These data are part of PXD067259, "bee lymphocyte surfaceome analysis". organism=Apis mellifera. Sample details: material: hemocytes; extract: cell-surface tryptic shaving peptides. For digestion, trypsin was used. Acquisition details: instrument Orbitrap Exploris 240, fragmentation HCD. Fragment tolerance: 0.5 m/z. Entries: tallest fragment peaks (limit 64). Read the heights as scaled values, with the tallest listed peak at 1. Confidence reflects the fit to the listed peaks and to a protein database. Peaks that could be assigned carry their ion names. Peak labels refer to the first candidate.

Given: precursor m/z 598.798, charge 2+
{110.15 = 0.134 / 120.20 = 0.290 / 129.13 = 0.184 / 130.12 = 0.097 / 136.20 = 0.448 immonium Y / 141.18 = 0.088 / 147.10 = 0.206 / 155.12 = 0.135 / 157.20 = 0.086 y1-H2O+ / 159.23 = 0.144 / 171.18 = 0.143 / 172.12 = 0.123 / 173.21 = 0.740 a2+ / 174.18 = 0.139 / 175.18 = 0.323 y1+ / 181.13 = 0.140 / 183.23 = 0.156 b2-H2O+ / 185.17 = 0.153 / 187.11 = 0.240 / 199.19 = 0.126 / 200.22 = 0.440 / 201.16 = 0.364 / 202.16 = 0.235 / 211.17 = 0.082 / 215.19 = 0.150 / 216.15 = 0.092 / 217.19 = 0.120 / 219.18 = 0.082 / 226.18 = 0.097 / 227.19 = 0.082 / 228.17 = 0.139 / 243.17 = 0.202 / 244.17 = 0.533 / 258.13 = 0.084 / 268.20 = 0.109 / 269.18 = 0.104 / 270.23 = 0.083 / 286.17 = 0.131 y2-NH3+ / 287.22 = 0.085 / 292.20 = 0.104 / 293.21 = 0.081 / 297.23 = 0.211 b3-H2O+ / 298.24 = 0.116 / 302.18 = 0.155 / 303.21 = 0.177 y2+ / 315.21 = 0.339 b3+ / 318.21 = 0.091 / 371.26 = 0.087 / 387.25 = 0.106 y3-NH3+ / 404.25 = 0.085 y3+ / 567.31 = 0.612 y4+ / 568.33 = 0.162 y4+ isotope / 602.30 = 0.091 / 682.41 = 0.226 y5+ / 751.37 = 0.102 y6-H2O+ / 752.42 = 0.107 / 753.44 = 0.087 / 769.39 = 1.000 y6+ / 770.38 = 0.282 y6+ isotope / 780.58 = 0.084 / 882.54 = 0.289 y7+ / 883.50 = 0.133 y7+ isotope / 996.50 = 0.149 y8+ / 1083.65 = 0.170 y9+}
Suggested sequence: LSNISDYTQR
Estimated confidence: confident, 99%
PTMs: none | Share of listed intensity explained: 48% | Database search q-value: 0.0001 | From protein: Dynein heavy chain, cytoplasmic (LOC725068, A0A7M7L8C8) | Position in protein: 3855-3864 | Taxon: Apis mellifera | Precursor neutral mass: 1195.581 Da | Order not fixed by the main ion series: none